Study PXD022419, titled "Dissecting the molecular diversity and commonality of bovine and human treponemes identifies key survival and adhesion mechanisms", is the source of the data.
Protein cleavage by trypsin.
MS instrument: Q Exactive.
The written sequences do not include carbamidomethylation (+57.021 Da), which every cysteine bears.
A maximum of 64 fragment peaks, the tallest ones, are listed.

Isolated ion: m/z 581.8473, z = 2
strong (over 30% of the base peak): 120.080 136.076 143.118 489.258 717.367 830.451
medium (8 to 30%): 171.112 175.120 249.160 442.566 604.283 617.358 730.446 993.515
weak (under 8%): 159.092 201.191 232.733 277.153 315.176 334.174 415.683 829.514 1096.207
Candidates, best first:
1) VSFVITIVER, 90%
PTMs: none
Molecular formula: C54H91N13O15
Error: +3.7 ppm
Matched intensity: 18%
Bonds covered: 4 of 9
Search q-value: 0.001
Protein: Outer membrane protein assembly factor BamA (HMPREF9195_01345, A0AA87NRY2)
Position in protein: 345-354
Precursor neutral mass: 1161.680 Da
Residues whose order the peaks leave open: V1-F3, T6-E9
Assignments:
y1 175.120
y5 617.358
y6 730.446
y7 829.514
b3 334.174
imm. F 120.080
Likely interfering peptide: AVYLLDAGWR (2+, m/z 582.32): b2 171.112, y4 489.258, y5 604.283, y6 717.367, y7 830.451, y8 993.515